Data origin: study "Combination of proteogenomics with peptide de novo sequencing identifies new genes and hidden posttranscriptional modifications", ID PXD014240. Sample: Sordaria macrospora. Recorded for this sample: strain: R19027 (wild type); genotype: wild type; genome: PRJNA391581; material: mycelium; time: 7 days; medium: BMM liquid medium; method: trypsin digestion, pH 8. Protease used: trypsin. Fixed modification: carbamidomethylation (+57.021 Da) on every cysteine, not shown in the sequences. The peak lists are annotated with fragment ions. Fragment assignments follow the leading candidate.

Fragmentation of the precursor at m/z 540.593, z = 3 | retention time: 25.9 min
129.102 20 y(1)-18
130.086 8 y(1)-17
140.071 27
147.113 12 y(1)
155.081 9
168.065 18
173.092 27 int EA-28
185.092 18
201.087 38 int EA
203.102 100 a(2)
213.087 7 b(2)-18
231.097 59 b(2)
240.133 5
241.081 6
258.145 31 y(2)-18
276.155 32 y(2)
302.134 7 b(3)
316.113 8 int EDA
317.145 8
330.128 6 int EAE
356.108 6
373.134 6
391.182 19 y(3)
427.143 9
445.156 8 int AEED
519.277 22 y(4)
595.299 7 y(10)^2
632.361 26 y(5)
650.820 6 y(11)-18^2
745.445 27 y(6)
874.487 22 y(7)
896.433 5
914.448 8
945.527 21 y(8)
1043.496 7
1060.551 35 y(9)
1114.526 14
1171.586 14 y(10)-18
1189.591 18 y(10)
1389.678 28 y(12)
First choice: TEAEEDAELLKDEK, probability 99%
Theoretical neutral mass: 1618.7574 Da | Backbone bonds with an ion: 12 of 13 | Observed mass: 1618.757 Da | Order not fixed by the main ion series: T1-E2